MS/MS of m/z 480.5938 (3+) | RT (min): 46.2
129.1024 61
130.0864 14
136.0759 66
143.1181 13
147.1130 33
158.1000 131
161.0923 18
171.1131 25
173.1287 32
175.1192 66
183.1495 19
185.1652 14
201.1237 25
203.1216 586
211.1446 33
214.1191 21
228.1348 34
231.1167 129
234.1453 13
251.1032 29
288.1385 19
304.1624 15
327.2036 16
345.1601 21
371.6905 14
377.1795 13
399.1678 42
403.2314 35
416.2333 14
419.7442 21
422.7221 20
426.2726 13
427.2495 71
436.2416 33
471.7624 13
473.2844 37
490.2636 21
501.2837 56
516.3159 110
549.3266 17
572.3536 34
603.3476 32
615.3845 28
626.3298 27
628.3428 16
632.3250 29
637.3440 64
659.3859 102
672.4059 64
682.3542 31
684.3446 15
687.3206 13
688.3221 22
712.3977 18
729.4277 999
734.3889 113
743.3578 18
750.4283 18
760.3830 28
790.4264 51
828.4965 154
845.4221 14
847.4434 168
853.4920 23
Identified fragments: y1 at 147.1130 | y2 at 234.1453 | y4 at 436.2416 | y5 at 549.3266 | y1-H2O at 129.1024 | y1-NH3 at 130.0864 | Y immonium at 136.0759
Peptide: IEKLDEYITTSK
Posterior probability: 90%
Modifications: none; Error: +2.8 ppm; Share of listed intensity explained: 6%; Bond coverage: 4 of 11; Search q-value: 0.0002; Neutral mass: 1438.760 Da
Likely interfering peptide: MVGGVLVER/2 at m/z 480.27, with y1 at 175.1192 | b2 at 231.1167 | b3 at 288.1385 | y2 at 304.1624 | b4 at 345.1601 | y3 at 403.2314 | y4 at 516.3159 | y5 at 615.3845 | y6 at 672.4059 | y7 at 729.4277 | y8 at 828.4965

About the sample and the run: In terms of species, the sample is from Cricetulus griseus. Experimental condition: strain: CHO-K1GS (non-antibody producing); material: cell pellet; medium: CD FortiCHO with 4 mM L-glutamine; treatment: cycloheximide before harvest; dose: 100 µg/ml for 5 min; time: 96 h (exponential phase). Digested with trypsin. Peptides were fragmented with HCD and the spectra were recorded on Orbitrap Eclipse.